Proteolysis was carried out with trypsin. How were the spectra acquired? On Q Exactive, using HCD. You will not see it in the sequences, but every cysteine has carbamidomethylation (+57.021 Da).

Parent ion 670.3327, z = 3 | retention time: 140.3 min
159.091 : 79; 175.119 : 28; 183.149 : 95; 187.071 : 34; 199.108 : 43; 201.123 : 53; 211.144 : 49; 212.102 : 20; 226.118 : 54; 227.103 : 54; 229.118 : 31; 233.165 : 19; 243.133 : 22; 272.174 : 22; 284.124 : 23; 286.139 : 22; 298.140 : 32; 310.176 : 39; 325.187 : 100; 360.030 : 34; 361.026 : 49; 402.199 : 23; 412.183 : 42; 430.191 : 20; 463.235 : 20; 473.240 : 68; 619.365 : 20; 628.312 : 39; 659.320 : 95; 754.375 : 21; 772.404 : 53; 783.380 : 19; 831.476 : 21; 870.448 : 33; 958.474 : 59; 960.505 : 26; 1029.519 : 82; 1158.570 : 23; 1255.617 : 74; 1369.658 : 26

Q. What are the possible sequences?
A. GSVGEPINPEAWLWYYK 0.99

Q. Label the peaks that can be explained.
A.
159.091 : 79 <immonium W>; 175.119 : 28 <?>; 183.149 : 95 <internal PI-CO>; 187.071 : 34 <internal GE>; 199.108 : 43 <internal EP-CO>; 201.123 : 53 <?>; 211.144 : 49 <internal PI>; 212.102 : 20 <internal NP>; 226.118 : 54 <b3-H2O+>; 227.103 : 54 <internal EP>; 229.118 : 31 <?>; 233.165 : 19 <?>; 243.133 : 22 <?>; 272.174 : 22 <?>; 284.124 : 23 <internal GEP>; 286.139 : 22 <internal VGE>; 298.140 : 32 <internal PEA>; 310.176 : 39 <y2+>; 325.187 : 100 <internal PIN>; 360.030 : 34 <?>; 361.026 : 49 <?>; 402.199 : 23 <a5+>; 412.183 : 42 <b5-H2O+>; 430.191 : 20 <b5+>; 463.235 : 20 <internal LWY>; 473.240 : 68 <y3+>; 619.365 : 20 <?>; 628.312 : 39 <y9++>; 659.320 : 95 <y4+>; 754.375 : 21 <b8+>; 772.404 : 53 <y5+>; 783.380 : 19 <internal PEAWLW>; 831.476 : 21 <?>; 870.448 : 33 <?>; 958.474 : 59 <y6+>; 960.505 : 26 <?>; 1029.519 : 82 <y7+>; 1158.570 : 23 <y8+>; 1255.617 : 74 <y9+>; 1369.658 : 26 <y10+>

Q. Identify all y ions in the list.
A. y2, y3, y4, y5, y6, y7, y8, y9 and y10.

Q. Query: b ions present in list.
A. b5 and b8.

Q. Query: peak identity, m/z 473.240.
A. The peak at m/z 473.240 comes from y3+, that is, the last 3 residues (YYK), charge 1+.